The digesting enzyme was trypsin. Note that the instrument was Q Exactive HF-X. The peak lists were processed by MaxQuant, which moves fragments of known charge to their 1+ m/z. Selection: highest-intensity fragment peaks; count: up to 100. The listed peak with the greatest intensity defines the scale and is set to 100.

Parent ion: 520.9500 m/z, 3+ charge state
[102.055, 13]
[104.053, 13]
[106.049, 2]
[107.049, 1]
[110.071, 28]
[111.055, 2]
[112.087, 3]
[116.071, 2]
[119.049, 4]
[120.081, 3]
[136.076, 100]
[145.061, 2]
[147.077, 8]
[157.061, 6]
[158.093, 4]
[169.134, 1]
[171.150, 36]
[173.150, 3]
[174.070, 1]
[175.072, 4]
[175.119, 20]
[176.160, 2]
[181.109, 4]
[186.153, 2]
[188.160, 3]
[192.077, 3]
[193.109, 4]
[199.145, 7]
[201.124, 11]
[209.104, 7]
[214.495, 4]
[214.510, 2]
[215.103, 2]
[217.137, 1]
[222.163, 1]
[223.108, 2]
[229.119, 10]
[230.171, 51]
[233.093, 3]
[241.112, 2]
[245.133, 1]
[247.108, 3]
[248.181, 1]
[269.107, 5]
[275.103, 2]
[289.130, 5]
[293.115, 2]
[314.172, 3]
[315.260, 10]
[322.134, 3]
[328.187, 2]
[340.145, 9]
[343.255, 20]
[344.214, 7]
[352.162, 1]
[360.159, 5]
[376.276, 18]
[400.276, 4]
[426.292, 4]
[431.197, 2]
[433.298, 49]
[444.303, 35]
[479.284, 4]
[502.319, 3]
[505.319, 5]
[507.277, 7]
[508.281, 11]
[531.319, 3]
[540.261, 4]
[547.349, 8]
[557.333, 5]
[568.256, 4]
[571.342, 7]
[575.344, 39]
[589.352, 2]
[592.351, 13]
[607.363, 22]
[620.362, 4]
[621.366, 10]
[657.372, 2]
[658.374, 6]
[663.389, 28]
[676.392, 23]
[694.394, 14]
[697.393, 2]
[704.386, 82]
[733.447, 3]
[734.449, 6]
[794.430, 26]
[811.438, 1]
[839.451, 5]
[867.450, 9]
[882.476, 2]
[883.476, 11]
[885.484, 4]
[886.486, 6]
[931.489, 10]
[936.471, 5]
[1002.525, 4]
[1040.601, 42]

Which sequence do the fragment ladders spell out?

Precursor m/z 520.9500, charge 3+, neutral mass 1559.828 Da.

The y series is read from the C-terminus and starts from water plus a proton (19.018):
y1 376.276: +357.258 = K(+229.16)
y2 433.298: +57.022 = G
y4 607.363: +174.065 = maybe S + S
y5 694.394: +87.031 = S
Delta mass, final y ion to intact peptide (MH+): 866.44 = a stretch of undetermined residues

b ladder, starting at 1.007 for a proton, read from the N-terminus:
b1 343.255: +342.248 = L/I with the terminal +229.16
b2 444.303: +101.048 = T
b3 575.344: +131.041 = M
b4 704.386: +129.042 = E
b5 867.450: +163.064 = Y

So far the sequence reads [TMT6plex]-LTMEYS[174.065 Da]GK[TMT6plex], with masses in place of the unread parts. Each L may be isoleucine.

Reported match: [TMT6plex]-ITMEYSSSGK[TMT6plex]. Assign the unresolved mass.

SS weighs 174.064, for the gap of 174.065.
Its calculated mass is 1559.827 Da, and the precursor gives 1559.828.

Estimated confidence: almost certain
Explained peaks: imm. Y at 136.076; b4 at 704.386; cleaved tag at 230.171; y2 at 433.298; b3 at 575.344; b2 at 444.303; a4 at 676.392; y4 at 607.363; b1 at 343.255; y1 at 376.276; y5 at 694.394; imm. E at 102.055; imm. M at 104.053; a1 at 315.260; b5 at 867.450; a3 at 547.349; internal-SS-CO at 147.077; internal-SS-H2O at 157.061; y6-H2O at 839.451; b3-H2O at 557.333; b6-H2O at 936.471; internal-SS at 175.072; b2-H2O at 426.292; y3-H2O at 502.319; internal-EY at 293.115; internal-EY-H2O at 275.103; y4-H2O at 589.352; internal-SG at 145.061